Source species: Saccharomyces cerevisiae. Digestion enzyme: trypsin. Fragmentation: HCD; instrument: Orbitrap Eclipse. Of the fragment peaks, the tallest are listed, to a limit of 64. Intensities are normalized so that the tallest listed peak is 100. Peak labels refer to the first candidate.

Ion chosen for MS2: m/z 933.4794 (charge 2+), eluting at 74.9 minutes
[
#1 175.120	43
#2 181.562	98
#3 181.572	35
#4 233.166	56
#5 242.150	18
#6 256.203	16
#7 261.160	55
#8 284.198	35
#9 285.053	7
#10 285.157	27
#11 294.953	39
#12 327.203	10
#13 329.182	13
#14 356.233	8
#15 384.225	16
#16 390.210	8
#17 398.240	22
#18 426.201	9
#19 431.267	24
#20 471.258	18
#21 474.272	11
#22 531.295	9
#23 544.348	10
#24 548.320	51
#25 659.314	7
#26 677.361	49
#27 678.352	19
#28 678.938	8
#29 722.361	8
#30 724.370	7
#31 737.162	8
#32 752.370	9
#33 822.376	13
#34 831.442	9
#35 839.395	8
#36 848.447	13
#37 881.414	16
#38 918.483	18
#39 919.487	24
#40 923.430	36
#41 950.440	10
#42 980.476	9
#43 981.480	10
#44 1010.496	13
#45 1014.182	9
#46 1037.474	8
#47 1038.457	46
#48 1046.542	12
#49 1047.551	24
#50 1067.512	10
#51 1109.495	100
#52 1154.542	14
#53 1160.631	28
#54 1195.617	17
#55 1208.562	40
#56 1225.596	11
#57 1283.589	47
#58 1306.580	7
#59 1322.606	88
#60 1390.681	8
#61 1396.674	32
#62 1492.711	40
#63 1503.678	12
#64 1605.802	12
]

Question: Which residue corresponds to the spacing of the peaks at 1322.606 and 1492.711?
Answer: The residue matching the gap of 170.105 is lysine (K) with acetylation, residue mass 170.106.

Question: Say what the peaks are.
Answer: 1109.495 is y9, 1322.606 is y11, 233.166 is a2, 261.160 is b2, 548.320 is y4, 677.361 is y5, 1038.457 is y8, 175.120 is y1, 1208.562 is y10, 1492.711 is y12, 923.430 is y7, 284.198 is int IK[Acetyl], 285.157 is int K[Acetyl]N, 431.267 is int FIK[Acetyl], 398.240 is int IK[Acetyl]N, 256.203 is int IK[Acetyl]-CO, 384.225 is int K[Acetyl]NV, 1605.802 is y13, 544.348 is b4, 531.295 is y4-NH3, 356.233 is b3-H2O

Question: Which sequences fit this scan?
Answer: IFIK[Acetyl]NVADMDEPYLR, 0.99

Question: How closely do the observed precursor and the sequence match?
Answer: Compared with the calculated m/z (933.4769), the error amounts to +2.6 ppm.

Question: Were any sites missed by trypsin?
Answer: Count: 0.

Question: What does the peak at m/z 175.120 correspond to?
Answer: The ion y1 gives the peak at m/z 175.120; it corresponds to the last residue (R), charge 1+.